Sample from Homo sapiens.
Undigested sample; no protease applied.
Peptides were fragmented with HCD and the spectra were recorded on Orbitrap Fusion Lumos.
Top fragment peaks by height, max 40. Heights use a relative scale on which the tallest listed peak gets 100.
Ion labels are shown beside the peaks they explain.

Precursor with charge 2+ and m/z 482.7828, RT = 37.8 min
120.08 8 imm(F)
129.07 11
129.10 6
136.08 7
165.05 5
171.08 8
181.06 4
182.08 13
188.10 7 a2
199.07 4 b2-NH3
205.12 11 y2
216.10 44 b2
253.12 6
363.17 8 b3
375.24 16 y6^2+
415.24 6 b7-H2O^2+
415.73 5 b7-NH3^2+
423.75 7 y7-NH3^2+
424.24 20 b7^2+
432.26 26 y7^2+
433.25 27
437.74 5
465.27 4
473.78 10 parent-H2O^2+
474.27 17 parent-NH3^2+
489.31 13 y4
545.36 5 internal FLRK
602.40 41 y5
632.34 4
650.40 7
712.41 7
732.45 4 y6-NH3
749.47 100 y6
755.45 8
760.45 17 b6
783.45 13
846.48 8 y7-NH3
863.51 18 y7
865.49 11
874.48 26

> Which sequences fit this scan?
TNFLRKSV
Confidence in the match: very high